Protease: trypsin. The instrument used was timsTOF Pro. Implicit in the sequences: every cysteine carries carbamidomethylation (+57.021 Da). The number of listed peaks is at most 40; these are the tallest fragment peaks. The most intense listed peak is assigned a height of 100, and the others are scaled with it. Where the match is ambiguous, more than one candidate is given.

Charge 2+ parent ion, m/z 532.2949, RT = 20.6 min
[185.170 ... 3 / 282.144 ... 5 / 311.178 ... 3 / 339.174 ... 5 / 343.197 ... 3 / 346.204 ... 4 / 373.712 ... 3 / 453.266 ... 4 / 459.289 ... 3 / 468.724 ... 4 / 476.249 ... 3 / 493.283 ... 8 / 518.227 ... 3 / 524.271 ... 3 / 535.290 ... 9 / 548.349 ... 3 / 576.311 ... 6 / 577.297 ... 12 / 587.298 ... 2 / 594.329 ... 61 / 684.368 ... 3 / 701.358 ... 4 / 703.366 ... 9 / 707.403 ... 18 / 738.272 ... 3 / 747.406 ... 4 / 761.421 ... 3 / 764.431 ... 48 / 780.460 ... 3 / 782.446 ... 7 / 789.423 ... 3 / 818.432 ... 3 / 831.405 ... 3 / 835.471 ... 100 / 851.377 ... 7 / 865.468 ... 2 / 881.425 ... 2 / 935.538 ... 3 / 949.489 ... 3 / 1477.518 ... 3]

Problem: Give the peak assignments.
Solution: 346.204 [y3], 493.283 [y4], 594.329 [y5], 707.403 [y6], 764.431 [y7], 835.471 [y8], 789.423 [b8], 476.249 [y4-NH3], 576.311 [y5-H2O], 577.297 [y5-NH3], 747.406 [y7-NH3], 373.712 [y7-H2O++], 818.432 [y8-NH3], 282.144 [b3-H2O], 761.421 [a8], 343.197 [int AGIT]

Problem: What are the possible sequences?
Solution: EVAGITFAQK [almost certain, 99%]

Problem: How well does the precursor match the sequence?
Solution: The calculated m/z is 532.2928, so the error is +4.0 ppm.

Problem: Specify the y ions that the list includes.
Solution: y3, y4, y5, y6, y7 and y8.

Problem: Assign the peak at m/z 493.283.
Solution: For m/z 493.283, the assignment is y4: the last 4 residues (FAQK), charge 1+.

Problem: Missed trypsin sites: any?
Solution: None.